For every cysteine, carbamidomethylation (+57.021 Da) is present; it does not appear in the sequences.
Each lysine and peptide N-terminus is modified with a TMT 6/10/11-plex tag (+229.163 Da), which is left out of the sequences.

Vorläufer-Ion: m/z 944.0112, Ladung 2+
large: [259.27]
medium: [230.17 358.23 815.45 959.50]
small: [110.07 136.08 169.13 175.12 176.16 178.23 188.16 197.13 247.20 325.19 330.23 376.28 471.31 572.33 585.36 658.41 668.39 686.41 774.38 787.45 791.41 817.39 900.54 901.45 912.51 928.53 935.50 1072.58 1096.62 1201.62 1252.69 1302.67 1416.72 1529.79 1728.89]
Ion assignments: 136.08 Y immonium; 169.13 internal-PV-CO; 175.12 y1+; 197.13 internal-PV; 230.17 intact tag; 325.19 internal-PVQ; 330.23 a1+; 358.23 b1+; 471.31 b2+; 585.36 b3+; 658.41 a4+; 668.39 b4-H2O+; 686.41 b4+; 774.38 y6-NH3+; 787.45 a5+; 791.41 y6+; 815.45 b5+; 900.54 a6+; 928.53 b6+; 935.50 p-NH3++; 959.50 y8+; 1072.58 y9+; 1096.62 b8+; 1201.62 y10+; 1302.67 y11+; 1416.72 y12+; 1529.79 y13+
Shortlist:
  QLNTEIPAPVQYER 99%
Bond coverage: 8 of 13
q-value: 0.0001
Protein match: NADPH dehydrogenase (namA, P54550)
Protein positions: 323-336
Residues whose order the peaks leave open: P7-A8, P9-E13

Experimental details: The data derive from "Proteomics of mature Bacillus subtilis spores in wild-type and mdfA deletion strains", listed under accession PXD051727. Derived from Bacillus subtilis PY79. Experimental condition: strain: PY79; material: mature spores; extract: high pH reversed-phase peptide fraction; fraction: 3. Digest: trypsin. Spectra were acquired on Orbitrap Fusion.